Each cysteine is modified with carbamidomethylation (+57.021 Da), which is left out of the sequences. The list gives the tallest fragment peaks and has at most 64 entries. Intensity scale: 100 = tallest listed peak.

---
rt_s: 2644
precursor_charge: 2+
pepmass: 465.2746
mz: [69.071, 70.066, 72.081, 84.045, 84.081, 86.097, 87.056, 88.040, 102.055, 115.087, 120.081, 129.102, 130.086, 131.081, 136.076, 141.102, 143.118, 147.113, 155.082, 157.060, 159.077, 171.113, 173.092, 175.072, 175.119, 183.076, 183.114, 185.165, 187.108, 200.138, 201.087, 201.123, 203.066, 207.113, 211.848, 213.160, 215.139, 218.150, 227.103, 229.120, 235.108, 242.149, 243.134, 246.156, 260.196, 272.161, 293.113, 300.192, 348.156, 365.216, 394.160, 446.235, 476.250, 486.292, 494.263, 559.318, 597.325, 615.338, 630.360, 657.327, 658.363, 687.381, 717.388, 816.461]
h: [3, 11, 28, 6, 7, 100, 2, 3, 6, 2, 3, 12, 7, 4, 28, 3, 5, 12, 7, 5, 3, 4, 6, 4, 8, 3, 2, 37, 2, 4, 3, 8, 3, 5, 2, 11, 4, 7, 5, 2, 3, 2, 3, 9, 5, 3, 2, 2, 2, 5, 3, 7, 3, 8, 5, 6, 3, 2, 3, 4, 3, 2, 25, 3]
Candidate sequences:
1) IVSAIAEAR (confidence 99%)
PTMs: none; Molecular formula: C40H72N12O13; Calculated monoisotopic mass: 928.5342 Da; Error: +0.5 ppm; Bonds covered: 7 of 8; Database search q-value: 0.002; Precursor neutral mass: 928.535 Da; Stretches of unproven order: A6-E7
Fragment annotation: 175.119 (y1) | 246.156 (y2) | 446.235 (y4) | 559.318 (y5) | 630.360 (y6) | 717.388 (y7) | 816.461 (y8) | 213.160 (b2) | 300.192 (b3) | 185.165 (a2) | 131.081 (int. SA-28) | 159.077 (int. SA) | 173.092 (int. AE-28) | 183.076 (int. AE-18) | 187.108 (int. VS) | 201.087 (int. AE) | 272.161 (int. SAI) | 72.081 (Imm-V) | 84.045 (Imm-E-18) | 86.097 (Imm-L/I) | 102.055 (Imm-E)

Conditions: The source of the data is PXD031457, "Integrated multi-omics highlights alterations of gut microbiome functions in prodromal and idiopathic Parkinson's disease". The sample: organism: human gut metagenome; material: feces; clinical group: idiopathic REM sleep behaviour disorder. Protein digestion was performed with trypsin. For these measurements the instrument was Q Exactive HF.